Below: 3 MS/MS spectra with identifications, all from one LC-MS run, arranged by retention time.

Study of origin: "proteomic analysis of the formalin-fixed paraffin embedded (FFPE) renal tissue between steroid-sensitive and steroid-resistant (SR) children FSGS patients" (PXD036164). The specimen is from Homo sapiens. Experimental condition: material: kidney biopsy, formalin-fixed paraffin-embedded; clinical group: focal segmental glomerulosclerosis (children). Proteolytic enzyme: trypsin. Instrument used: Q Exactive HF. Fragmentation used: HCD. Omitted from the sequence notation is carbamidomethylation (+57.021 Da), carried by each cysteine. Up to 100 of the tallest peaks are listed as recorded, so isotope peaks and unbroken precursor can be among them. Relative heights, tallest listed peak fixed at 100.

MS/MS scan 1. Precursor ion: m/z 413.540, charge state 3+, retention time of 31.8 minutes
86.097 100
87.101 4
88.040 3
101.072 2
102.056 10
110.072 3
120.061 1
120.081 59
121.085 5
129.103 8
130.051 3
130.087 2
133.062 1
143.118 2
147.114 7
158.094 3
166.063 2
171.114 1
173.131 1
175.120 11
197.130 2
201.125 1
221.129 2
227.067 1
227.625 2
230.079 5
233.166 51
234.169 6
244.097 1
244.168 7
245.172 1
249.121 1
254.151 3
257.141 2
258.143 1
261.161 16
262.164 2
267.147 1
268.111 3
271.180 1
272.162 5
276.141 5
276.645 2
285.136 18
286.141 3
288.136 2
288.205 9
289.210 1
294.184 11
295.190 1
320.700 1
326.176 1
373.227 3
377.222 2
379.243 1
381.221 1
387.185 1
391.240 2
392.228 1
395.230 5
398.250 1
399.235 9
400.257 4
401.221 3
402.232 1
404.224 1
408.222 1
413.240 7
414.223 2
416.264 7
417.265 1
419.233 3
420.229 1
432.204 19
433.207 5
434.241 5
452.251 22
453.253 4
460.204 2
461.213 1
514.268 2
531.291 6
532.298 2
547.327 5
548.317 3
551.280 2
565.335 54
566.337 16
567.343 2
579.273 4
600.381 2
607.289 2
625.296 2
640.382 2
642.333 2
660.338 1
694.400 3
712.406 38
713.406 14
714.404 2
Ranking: {"FHFFEDQLR": "99%"}
Assignments:
175.120,y1+
288.205,y2+
416.264,y3+
531.291,y4+
660.338,y5+
285.136,b2+
432.204,b3+
579.273,b4+
158.094,y1-NH3+
271.180,y2-NH3+
398.250,y3-H2O+
399.235,y3-NH3+
514.268,y4-NH3+
257.141,a2+
551.280,a4+
86.097,imm. L/I
88.040,imm. D
101.072,imm. Q
102.056,imm. E
110.072,imm. H
120.081,imm. F
87.101,imm. L/I 13C
121.085,imm. F 13C
286.141,b2+ 13C
289.210,y2+ 13C
417.265,y3+ 13C
433.207,b3+ 13C
532.298,y4+ 13C
Apparently also in the isolation window: IFIGTFK (2+), giving y1+ 147.114, b2+ 261.161, y2+ 294.184, y3+ 395.230, y4+ 452.251, y5+ 565.335, y6+ 712.406

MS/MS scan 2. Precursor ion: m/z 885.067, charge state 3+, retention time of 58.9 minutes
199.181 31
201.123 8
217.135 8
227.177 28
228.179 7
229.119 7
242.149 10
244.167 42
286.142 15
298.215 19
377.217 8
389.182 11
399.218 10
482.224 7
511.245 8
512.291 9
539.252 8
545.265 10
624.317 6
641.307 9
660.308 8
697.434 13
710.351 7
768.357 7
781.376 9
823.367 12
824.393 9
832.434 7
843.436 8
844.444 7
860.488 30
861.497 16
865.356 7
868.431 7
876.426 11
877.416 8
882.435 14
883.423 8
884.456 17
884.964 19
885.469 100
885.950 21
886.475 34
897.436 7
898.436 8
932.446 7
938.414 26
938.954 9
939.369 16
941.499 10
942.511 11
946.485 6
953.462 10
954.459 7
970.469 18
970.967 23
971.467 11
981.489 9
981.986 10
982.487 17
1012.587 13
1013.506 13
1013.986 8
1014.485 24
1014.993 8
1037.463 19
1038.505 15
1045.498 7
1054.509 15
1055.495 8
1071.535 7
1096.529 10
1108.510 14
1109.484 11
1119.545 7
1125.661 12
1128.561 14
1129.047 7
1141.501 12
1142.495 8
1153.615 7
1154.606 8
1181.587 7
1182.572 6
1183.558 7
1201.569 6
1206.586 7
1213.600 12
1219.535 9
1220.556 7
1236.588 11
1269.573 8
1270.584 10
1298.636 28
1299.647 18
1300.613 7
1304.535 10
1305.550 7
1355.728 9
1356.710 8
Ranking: {"FSEYLQDEEYIQAVDYDWDPK": "90%"}
Assignments:
244.167,y2+
545.265,y4+
660.308,y5+
823.367,y6+
1037.463,y8+
1108.510,y9+
768.357,b6+
1304.535,b10+
1219.535,y10-NH3+
1055.495,y17-NH3++
Apparently also in the isolation window: KVDIAGIYPPVTTPFTATAEVDYGK (3+), giving y4+ 482.224, y7+ 781.376, b8+ 860.488, y9+ 953.462, y10+ 1054.509, y12+ 1298.636

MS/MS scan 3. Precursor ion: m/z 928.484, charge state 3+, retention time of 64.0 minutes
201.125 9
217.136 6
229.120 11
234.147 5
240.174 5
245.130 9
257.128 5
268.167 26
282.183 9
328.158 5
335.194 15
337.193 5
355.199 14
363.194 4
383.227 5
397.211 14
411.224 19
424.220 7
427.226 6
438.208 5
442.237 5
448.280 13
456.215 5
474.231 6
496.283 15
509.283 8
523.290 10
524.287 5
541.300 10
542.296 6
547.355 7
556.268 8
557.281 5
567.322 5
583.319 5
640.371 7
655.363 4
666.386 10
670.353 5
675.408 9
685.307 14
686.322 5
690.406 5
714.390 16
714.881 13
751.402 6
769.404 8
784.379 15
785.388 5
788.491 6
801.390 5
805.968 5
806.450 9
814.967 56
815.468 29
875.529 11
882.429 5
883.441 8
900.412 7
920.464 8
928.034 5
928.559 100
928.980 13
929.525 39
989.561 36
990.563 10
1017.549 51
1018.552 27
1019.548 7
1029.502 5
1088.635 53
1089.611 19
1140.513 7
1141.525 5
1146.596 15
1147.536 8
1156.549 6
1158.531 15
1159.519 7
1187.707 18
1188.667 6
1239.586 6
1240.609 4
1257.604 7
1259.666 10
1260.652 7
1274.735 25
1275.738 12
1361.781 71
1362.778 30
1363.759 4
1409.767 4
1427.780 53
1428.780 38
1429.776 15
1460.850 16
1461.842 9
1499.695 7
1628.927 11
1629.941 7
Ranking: {"AATTEPTEVEEVVPALEPTETLLSEK": "90%"}
Assignments:
363.194,y3+
690.406,y6+
1017.549,y9+
509.283,y9++
1146.596,y10+
1259.666,y11+
1427.780,y13+
714.390,y13++
474.231,b5+
1158.531,b11+
1257.604,b12+
337.193,y6-NH3++
1409.767,y13-H2O+
456.215,b5-H2O+
882.429,b9-H2O+
1140.513,b11-H2O+
1239.586,b12-H2O+
268.167,internal VPA
282.183,internal PAL
411.224,internal PALE
556.268,internal PTEVE
685.307,internal PTEVEE
1018.552,y9+ 13C
1019.548,y9+ 13C2
1141.525,b11-H2O+ 13C
1428.780,y13+ 13C
1429.776,y13+ 13C2